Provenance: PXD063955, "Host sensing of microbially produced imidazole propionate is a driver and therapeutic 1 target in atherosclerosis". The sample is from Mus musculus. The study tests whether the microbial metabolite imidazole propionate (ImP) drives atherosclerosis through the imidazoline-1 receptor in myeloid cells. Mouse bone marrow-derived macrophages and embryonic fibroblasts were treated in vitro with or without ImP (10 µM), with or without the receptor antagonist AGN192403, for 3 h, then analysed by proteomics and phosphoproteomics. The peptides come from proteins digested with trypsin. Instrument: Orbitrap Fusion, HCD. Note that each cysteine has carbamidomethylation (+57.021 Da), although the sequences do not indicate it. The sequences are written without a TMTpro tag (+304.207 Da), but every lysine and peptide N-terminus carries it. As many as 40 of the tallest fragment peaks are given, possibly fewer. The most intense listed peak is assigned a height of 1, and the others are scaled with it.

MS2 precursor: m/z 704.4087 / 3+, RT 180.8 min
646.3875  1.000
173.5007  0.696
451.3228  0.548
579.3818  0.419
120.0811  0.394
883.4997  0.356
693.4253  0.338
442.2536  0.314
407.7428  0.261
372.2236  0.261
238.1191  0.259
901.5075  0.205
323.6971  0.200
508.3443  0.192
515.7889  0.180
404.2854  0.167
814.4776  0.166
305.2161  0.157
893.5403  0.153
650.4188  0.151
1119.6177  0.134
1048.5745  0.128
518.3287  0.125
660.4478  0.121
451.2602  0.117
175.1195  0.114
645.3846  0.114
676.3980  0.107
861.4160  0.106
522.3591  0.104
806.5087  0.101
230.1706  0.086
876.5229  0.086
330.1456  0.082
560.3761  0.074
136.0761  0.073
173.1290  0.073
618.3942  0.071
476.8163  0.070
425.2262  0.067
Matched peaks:
imm(F)	120.0811
tag ion	305.2161
b1	404.2854
y1	451.3228
b2	518.3287
y2	522.3591
y3	579.3818
a3	618.3942
b3	646.3875
y4-NH3	676.3980
y4	693.4253
y5	806.5087
b5	814.4776
y6-NH3	876.5229
b6-H2O	883.4997
y6	893.5403
b6	901.5075
b7	1048.5745
b8	1119.6177
Peptide: VNQPASFAVSLNGAK
Chance of being right: 99%
PTMs: only the fixed ones
Molecular formula: C82[13C]14H157N21[15N]4O27
Theoretical neutral mass: 2110.2032 Da
Precursor mass error: +0.5 ppm
Bond coverage: 13 of 14
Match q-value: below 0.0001
Source protein: Filamin-A (Flna, Q8BTM8)
Species: Mus musculus
Neutral mass: 2110.204 Da
Residues whose order the peaks leave open: P4-A5